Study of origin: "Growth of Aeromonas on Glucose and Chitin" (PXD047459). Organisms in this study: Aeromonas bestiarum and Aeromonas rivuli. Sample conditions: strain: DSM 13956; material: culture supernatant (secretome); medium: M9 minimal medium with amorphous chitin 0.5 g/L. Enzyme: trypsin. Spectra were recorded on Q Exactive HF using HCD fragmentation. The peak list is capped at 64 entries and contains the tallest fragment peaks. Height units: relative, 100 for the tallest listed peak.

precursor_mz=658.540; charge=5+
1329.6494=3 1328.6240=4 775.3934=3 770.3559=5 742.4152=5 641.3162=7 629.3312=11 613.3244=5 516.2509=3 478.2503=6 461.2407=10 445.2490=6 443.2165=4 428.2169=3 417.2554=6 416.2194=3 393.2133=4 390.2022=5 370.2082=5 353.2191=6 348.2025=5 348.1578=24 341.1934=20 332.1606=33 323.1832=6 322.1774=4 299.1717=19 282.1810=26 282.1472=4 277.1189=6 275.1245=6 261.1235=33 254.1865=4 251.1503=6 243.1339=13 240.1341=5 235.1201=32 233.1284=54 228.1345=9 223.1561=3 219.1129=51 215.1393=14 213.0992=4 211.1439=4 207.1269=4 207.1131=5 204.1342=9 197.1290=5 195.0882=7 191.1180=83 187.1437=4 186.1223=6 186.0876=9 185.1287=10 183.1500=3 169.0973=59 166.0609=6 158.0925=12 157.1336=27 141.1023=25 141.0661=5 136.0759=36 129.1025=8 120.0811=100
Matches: {"AFELPALPYAINALEPHISQETLEYHHGK": "90%"}
Cleavages seen: 11 of 28
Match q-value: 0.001
Precursor neutral mass: 3287.664 Da
Order not fixed by the main ion series: A1-F2, P5-A6, P8-I18, S19-L23, G28-K29
Fragment assignments: immonium F 120.0811, y1-H2O 129.1025, immonium Y 136.0759, int(PA-CO) 141.1023, int(AL-CO) 157.1336, int(NA-CO) 158.0925, int(PA) 169.0973, int(LP-CO) 183.1500, int(AL) 185.1287, int(NA) 186.0876, y2-H2O 186.1223, int(TL-CO) 187.1437, a2 191.1180, int(HG) 195.0882, int(TL-H2O) 197.1290, y2 204.1342, int(LP) 211.1439, int(TL) 215.1393, b2 219.1129, int(HI-CO) 223.1561, int(IN) 228.1345, int(PY-CO) 233.1284, int(PH) 235.1201, int(EL) 243.1339, int(HI) 251.1503, int(PY) 261.1235, int(HH) 275.1245, int(FE) 277.1189, int(LPA) 282.1810, int(AIN) 299.1717, y3-H2O 323.1832, int(PYA) 332.1606, y3 341.1934, b3 348.1578, int(PHI) 348.2025, int(AINA) 370.2082, int(FEL) 390.2022, int(NALE) 428.2169, b4 461.2407, y4 478.2503, b6 629.3312, y5 641.3162, b7 742.4152, y6 770.3559, y11 1328.6240